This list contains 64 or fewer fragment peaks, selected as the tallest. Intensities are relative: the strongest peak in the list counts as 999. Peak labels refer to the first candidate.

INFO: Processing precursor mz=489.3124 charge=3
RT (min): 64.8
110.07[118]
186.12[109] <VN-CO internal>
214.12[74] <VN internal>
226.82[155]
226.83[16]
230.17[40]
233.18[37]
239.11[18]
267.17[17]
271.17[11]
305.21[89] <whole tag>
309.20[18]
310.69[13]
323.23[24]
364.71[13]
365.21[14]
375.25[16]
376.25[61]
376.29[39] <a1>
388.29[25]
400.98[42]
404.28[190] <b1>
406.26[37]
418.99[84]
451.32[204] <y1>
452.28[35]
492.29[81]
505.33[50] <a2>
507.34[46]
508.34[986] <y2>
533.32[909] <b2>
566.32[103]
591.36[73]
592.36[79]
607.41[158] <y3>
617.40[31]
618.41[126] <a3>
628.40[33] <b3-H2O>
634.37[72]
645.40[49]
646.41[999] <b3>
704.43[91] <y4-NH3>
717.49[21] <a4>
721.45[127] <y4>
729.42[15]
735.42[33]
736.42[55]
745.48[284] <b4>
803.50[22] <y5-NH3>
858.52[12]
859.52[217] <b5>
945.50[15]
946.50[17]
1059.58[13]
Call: [TMTpro]-VEIVNVGK[TMTpro] 65%; [TMTpro]-VELVNVGK[TMTpro] 35%
The I/L forms fit the peaks equally well.
Observed mass: 1464.915 Da
Probably mixed in: [TMTpro]-TIDTHVFGLR (3+, m/z 488.28): 492.29 (y4); 591.36 (y5); 634.37 (b3); 735.42 (b4)

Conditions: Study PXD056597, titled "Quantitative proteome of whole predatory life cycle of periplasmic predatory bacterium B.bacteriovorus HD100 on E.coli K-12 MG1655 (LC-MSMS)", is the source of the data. The origin of the sample is Bdellovibrio bacteriovorus HD100. Experimental condition: strain: HD100 and K-12 MG1655; material: cell pellet; genotype: wild type; medium: Ca/HEPES buffer. The protein sample was treated with trypsin for digestion. MS instrument: Orbitrap Fusion Lumos.